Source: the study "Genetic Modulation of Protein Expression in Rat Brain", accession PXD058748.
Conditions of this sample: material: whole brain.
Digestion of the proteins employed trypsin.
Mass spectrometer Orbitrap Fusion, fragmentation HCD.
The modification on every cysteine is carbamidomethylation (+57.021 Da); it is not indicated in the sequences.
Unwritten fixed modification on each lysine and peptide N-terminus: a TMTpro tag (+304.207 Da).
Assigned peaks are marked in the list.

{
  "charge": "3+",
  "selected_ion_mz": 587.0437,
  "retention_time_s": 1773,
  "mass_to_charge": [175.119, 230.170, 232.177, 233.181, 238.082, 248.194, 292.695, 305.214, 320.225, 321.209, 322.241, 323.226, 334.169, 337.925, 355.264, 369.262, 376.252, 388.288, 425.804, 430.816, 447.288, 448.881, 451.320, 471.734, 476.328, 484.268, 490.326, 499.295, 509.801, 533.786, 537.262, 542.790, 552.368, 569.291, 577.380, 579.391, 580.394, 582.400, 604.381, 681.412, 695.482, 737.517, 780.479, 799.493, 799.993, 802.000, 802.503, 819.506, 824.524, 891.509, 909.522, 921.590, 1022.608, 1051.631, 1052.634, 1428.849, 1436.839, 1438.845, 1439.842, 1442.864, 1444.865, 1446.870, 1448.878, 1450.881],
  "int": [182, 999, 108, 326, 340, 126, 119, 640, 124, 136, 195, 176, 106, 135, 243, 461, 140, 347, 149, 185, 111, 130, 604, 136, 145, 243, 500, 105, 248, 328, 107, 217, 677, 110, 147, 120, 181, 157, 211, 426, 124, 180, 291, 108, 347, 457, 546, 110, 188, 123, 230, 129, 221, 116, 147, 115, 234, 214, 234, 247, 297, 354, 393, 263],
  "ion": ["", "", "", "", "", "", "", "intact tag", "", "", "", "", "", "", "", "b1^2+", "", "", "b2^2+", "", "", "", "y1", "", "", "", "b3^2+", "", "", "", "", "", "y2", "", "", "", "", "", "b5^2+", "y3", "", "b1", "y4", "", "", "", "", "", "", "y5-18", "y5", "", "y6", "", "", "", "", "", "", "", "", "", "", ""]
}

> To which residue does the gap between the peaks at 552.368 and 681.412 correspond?
The interval measures 129.044 and matches glutamate (E), residue mass 129.043.

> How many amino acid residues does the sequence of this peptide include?
7 residues.

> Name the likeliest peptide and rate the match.
KIEVETK
Reliability: 99%
Lower-ranked matches: none found

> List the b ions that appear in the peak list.
b1, b2, b3 and b5.

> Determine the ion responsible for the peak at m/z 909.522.
The m/z 909.522 peak is y5, meaning the last 5 residues (EVETK), charge 1+.

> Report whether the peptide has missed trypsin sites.
missed=1; after K1.